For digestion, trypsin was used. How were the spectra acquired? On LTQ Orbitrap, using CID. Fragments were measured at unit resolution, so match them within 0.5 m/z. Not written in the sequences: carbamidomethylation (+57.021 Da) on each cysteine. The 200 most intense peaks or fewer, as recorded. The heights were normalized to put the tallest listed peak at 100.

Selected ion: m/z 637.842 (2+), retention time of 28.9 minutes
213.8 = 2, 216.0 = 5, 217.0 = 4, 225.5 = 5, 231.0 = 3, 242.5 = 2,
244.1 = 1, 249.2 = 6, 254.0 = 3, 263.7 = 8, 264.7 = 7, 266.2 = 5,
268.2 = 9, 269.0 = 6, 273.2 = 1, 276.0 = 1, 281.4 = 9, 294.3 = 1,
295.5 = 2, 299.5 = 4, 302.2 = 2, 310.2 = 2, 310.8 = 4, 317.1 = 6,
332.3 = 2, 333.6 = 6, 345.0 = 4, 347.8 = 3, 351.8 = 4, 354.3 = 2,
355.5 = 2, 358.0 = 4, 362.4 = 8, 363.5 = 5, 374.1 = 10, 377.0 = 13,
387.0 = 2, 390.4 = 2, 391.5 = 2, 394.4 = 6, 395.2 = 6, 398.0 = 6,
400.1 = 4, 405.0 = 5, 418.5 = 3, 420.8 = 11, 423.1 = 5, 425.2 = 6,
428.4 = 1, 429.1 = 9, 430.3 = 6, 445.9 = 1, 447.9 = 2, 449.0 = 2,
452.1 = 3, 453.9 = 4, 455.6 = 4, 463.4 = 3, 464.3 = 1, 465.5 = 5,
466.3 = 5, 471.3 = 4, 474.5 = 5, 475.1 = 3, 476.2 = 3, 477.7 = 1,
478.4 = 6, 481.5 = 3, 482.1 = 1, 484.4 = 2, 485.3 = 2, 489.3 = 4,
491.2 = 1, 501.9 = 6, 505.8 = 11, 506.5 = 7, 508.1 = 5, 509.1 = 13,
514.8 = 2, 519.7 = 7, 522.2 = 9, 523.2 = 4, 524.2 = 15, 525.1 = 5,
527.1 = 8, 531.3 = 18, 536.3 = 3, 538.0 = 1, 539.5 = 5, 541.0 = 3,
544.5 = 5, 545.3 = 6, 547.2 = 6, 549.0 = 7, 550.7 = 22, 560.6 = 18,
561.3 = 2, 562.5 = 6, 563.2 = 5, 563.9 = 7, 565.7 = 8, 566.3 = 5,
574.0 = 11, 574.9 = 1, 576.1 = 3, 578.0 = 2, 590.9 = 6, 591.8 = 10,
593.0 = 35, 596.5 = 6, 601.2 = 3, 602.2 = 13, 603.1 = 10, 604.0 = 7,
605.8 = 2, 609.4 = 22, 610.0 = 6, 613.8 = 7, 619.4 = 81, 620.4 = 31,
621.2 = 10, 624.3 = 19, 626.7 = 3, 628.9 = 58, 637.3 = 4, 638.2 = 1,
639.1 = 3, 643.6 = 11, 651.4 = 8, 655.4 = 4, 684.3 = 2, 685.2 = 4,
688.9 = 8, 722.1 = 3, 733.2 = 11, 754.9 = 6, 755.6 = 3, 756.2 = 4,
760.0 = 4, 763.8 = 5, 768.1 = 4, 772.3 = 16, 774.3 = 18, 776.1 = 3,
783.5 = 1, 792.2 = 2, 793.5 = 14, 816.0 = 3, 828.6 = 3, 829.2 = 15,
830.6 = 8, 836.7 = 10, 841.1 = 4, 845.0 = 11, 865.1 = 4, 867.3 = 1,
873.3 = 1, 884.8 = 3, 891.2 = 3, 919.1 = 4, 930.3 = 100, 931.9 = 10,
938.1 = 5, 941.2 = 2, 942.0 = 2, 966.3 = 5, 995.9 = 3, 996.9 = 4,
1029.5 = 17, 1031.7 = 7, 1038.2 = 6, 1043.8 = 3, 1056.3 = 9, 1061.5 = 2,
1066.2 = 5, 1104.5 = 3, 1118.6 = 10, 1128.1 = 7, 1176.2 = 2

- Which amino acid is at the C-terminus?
  Lysine [K].

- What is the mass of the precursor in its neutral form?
  With 1.00728 as the proton mass, (m/z − 1.00728) × 2 = 1273.669 Da.

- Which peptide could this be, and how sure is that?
  * GVGMTGEAAAGLIK | 99%

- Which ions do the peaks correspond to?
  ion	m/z
b4	345.0
a6	475.1
y11²⁺	531.3
y13²⁺	609.4
prec-H2O²⁺	628.9
y8	772.3
b9	774.3
y9	829.2
y10	930.3
y12	1118.6

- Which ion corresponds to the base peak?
  m/z 930.3 corresponds to y10, i.e. the last 10 residues (TGEAAAGLIK), charge 1+.

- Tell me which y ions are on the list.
  y8, y9, y10, y11, y12 and y13.